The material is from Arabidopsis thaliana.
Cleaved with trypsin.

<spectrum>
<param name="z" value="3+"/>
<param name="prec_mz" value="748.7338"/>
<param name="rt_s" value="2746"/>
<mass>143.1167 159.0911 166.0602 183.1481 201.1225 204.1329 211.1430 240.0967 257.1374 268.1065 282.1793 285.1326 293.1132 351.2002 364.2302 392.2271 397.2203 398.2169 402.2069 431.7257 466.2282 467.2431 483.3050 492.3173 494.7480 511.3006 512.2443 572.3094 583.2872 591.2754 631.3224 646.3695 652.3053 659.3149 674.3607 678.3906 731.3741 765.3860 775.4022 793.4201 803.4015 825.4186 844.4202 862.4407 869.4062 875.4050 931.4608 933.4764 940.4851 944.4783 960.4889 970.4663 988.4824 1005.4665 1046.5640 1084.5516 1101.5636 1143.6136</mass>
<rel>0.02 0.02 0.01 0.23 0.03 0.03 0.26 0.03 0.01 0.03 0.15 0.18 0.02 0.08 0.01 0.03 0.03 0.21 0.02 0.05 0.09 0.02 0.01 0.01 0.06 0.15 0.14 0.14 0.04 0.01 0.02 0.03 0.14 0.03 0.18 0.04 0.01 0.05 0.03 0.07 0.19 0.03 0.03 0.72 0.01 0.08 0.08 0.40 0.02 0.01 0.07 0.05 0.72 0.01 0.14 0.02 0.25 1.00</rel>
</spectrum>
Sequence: FHILYEQGIPLAPLWDFGK - confident
Modified residues: none; Theoretical neutral mass: 2243.1779 Da; Error: +0.7 ppm; Bonds covered: 16 of 18; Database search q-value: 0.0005; Specificity: one end was not made by the enzyme
Annotated peaks:
159.0911 imm(W)
183.1481 internal-IP-CO
204.1329 y(2)
211.1430 internal-IP
257.1374 a(2)
282.1793 internal-PLA
285.1326 b(2)
293.1132 internal-YE
351.2002 y(3)
364.2302 internal-HIL
397.2203 internal-PLW
398.2169 b(3)
402.2069 b(6) 2+
431.7257 y(7) 2+
466.2282 y(4)
467.2431 y(8) 2+
483.3050 a(4)
492.3173 internal-PLAPL
494.7480 b(8) 2+
511.3006 b(4)
512.2443 internal-PLWD
572.3094 y(10) 2+
646.3695 a(5)
652.3053 y(5)
659.3149 internal-PLWDF
674.3607 b(5)
678.3906 internal-PLAPLW
765.3860 y(6)
803.4015 b(6)
844.4202 y(7)-H2O
862.4407 y(7)
931.4608 b(7)
933.4764 y(8)
960.4889 a(8)
970.4663 b(8)-H2O
988.4824 b(8)
1046.5640 y(9)
1084.5516 b(9)-NH3
1101.5636 b(9)
1143.6136 y(10)